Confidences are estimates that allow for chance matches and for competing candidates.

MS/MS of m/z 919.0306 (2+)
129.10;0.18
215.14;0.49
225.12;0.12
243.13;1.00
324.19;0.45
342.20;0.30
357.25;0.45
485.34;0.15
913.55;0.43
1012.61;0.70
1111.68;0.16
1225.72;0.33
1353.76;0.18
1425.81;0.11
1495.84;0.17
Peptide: ELVAAQNVVANTAAKPIK, 99%
PTMs: none
Theoretical neutral mass: 1836.0469 Da
Precursor mass error: -0.1 ppm
Backbone bonds with an ion: 9 of 17
Order taken from the database: E1-L2, A10-A14, P16-K18
Peak labels: 129.10 y1-H2O, 215.14 a2, 225.12 b2-H2O, 243.13 b2, 324.19 b3-H2O, 342.20 b3, 357.25 y3, 485.34 y4, 913.55 y9, 1012.61 y10, 1111.68 y11, 1225.72 y12, 1353.76 y13, 1495.84 y15

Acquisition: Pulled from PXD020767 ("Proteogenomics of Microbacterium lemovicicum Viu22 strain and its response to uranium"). The sample originates from Microbacterium sp. LEw-1055. Experimental condition: strain: Viu22. Cleavage enzyme: trypsin. Analysis was carried out on Q Exactive HF.